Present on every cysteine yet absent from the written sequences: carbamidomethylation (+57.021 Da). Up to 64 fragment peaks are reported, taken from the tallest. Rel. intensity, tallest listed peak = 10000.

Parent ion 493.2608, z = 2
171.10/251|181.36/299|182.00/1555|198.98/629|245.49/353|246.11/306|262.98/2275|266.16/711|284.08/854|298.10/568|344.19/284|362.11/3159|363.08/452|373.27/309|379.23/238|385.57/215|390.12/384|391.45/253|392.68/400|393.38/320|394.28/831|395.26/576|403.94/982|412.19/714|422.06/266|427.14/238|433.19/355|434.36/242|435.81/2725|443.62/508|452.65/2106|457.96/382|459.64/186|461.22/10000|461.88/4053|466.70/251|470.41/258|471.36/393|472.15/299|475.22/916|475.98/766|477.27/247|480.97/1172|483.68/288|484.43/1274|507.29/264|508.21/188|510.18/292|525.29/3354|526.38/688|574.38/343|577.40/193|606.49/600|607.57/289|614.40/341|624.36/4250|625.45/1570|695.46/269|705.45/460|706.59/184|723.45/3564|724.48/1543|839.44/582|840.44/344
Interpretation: DM(+15.99)VVLQHK
Certainty: confident
Formula: C42H72N12O13S
Calculated monoisotopic mass: 984.5063 Da
Precursor error: +0.8 ppm
Bonds covered: 7 of 7
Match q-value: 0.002
Taxon: Saccharomyces cerevisiae
Order taken from the database: none
Peak identities: 461.22 [b4], 624.36 [y5], 723.45 [y6], 525.29 [y4], 362.11 [b3], 435.81 [y7²⁺], 262.98 [b2], 625.45 [y5 isotope], 724.48 [y6 isotope], 484.43 [precursor-H2O²⁺], 284.08 [y2], 394.28 [y3-H2O], 412.19 [y3], 266.16 [y2-H2O], 526.38 [y4 isotope], 839.44 [b7], 705.45 [y6-H2O], 363.08 [b3 isotope], 433.19 [a4], 840.44 [b7 isotope], 574.38 [b5], 344.19 [b3-H2O], 507.29 [y4-H2O], 706.59 [y6-H2O isotope]

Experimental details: The sample derives from Saccharomyces cerevisiae. Sample details: material: cell extract; extract: biotin switch avidin pull-down, SDS-PAGE, trypsin digest. Cleavage enzyme: trypsin. Fragment spectra were generated by CID and measured on LTQ Orbitrap XL. The fragment scans are low resolution (about ±0.5 m/z).